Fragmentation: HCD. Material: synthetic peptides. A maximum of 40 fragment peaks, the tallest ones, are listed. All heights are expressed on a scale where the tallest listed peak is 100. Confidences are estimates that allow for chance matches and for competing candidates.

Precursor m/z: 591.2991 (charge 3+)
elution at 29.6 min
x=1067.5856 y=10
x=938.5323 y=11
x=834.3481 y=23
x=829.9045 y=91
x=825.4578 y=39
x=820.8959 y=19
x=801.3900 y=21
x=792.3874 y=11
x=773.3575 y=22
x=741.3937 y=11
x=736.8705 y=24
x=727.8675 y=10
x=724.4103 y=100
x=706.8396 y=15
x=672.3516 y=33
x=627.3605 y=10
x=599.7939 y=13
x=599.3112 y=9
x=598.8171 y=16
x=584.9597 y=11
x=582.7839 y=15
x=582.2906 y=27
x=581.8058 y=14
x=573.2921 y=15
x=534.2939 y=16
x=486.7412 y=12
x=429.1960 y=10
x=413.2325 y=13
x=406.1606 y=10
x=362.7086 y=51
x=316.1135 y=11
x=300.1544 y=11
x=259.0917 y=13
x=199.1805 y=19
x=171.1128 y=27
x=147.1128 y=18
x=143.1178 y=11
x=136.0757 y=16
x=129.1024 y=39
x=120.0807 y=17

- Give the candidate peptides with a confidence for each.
  LGEEFEEITPGGHKTK
How sure: 99%
Alternatives: n/a

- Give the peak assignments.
  - 120.08: imm(F)
- 129.10: y1-H2O
- 143.12: a2
- 147.11: y1
- 171.11: b2
- 259.09: EE internal
- 300.15: b3
- 316.11: GEE internal
- 362.71: y7 2+
- 406.16: EEF internal
- 413.23: y8 2+
- 429.20: b4
- 534.29: y10 2+
- 598.82: y11 2+
- 627.36: y6
- 672.35: y12 2+
- 724.41: y7
- 727.87: y13-H2O 2+
- 736.87: y13 2+
- 792.39: y14-H2O 2+
- 801.39: y14 2+
- 820.90: y15-H2O 2+
- 825.46: y8
- 829.90: y15 2+
- 834.35: b7
- 1067.59: y10

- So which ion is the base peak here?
  Peak m/z 724.4103 -> y7: the last 7 residues (PGGHKTK), charge 1+.